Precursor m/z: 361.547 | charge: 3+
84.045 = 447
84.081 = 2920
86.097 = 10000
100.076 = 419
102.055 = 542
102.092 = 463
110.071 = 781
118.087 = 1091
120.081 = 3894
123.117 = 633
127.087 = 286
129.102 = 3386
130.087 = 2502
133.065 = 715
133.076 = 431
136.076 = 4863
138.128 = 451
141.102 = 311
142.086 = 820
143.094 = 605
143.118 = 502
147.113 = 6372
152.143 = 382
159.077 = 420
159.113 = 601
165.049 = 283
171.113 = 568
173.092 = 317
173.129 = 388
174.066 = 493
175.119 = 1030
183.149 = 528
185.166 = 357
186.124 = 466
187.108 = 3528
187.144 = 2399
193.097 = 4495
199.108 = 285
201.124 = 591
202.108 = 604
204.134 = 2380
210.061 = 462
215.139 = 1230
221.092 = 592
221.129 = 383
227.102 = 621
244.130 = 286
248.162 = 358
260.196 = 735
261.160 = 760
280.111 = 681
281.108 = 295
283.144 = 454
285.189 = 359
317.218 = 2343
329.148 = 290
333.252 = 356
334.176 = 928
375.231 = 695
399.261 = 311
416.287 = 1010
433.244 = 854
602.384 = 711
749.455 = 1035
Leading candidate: LGYFK(cm)VLGK
Confidence: likely
Lower-ranked matches: -
Measured neutral mass: 1081.619 Da
Matched peaks: {"y1": 147.113, "y2": 204.134, "y3": 317.218, "y3²⁺": 159.113, "y4": 416.287, "y5": 602.384, "y6": 749.455, "y6²⁺": 375.231, "b2": 171.113, "b3": 334.176, "y1-H2O": 129.102, "y1-NH3": 130.087, "y2-H2O": 186.124, "y2-NH3": 187.108, "y4-NH3": 399.261, "a2": 143.118, "int(GY-CO)": 193.097, "int(GY)": 221.092, "int(FK(cm)V)": 433.244, "K-NH3 immonium": 84.081, "L/I immonium": 86.097, "F immonium": 120.081, "Y immonium": 136.076}

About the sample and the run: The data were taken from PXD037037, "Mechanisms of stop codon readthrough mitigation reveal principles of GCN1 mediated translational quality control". Species listed for the study: Caenorhabditis elegans and Homo sapiens. Cleaved with trypsin. Which instrument and fragmentation? Q Exactive HF and HCD.